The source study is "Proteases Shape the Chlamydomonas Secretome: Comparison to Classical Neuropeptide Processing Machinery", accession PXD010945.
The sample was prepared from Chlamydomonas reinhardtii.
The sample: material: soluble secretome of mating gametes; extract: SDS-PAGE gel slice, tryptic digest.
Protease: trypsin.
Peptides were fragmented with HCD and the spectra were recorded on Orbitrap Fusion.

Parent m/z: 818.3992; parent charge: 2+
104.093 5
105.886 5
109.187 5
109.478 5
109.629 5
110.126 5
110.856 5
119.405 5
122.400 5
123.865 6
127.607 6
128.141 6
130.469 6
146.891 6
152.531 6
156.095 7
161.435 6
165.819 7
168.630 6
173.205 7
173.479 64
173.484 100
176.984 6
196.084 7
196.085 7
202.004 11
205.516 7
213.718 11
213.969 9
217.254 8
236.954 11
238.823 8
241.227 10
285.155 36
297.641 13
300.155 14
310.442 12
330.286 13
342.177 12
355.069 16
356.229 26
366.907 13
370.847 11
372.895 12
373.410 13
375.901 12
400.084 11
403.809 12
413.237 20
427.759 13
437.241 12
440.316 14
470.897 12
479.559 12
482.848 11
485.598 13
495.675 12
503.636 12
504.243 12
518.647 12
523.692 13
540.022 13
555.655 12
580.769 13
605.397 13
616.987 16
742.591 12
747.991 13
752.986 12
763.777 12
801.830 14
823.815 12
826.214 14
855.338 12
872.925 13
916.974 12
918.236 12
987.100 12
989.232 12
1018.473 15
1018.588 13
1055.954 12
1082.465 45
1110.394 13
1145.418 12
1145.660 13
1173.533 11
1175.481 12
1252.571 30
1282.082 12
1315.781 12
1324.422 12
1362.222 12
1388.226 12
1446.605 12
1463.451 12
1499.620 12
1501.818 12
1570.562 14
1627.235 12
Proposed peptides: {"IGNVGINLEDM(+15.99)ESTK": "about even, 55%"}
Measured neutral mass: 1634.784 Da
Fragment matches:
mz,ion
285.155,b3+
855.338,y7+
1018.473,y9-CH4SO+
1082.465,y9+
1252.571,y11+